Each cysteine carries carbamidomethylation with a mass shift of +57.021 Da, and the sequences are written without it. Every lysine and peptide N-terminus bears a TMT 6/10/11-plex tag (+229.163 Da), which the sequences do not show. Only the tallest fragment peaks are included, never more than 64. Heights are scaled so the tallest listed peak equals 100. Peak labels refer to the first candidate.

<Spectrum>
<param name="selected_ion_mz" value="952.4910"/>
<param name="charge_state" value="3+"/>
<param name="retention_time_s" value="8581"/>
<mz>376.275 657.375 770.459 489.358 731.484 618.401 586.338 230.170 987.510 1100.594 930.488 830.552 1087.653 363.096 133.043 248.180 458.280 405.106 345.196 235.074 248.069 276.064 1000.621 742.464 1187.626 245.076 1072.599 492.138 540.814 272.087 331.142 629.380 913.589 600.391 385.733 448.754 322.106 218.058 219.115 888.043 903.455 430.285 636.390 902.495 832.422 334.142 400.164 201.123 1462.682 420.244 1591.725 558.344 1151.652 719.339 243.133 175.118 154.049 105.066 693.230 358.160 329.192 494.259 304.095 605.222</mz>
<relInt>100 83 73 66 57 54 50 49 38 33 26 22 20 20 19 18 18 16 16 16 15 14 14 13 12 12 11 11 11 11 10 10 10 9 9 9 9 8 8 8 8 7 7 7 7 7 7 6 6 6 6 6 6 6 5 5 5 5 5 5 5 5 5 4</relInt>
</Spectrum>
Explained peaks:
  376.275 y1
  489.358 y2
  618.401 y3
  731.484 y4
  830.552 y5
  1151.652 y8
  345.196 b1
  458.280 b2
  586.338 b3
  657.375 b4
  770.459 b5
  930.488 b6
  987.510 b7
  1100.594 b8
  1187.626 b9
  1462.682 b11
  1591.725 b12
  600.391 y3-H2O
  913.589 y6-CH4SO
  1000.621 y7-CH4SO
  1087.653 y8-CH4SO
  430.285 a2
  558.344 a3
  629.380 a4
  742.464 a5
  902.495 a6
  1072.599 a8
  201.123 int(LS)
  218.058 int(CG)
  235.074 int(SM[Oxidation])
  243.133 int(EL)
  245.076 int(DE)
  248.069 int(SC)
  276.064 int(CD)
  304.095 int(SSM[Oxidation]-H2O)
  322.106 int(SSM[Oxidation])
  331.142 int(ICG)
  334.142 int(SM[Oxidation]V)
  358.160 int(DEL)
  363.096 int(SCD)
  405.106 int(CDE)
  492.138 int(SCDE)
  133.043 Imm-C(cam)
  230.170 intact tag
Peptide call: DLQAICGLSCDELSSM[Oxidation]VLELK
How sure: 0.99
Modifications: oxidation on M16
Chemical formula: C115[13C]8H209N27[15N]2O41S3
From protein: Thrombospondin-1 (Thbs1, P35441)
Position in protein: 265-285
Organism: Mus musculus
Observed mass: 2854.451 Da
Residues the ladder does not order: C10-D11, S14-M16

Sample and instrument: Organism of origin: Mus musculus. Recorded for this sample: material: primary lung fibroblasts; tmt channels: control, hypoosmotic, hyperosmotic, low temperature, high temperature (duplicates) mixed in one run. Proteins were cut into peptides with trypsin. Fragment spectra were generated by HCD and measured on Q Exactive.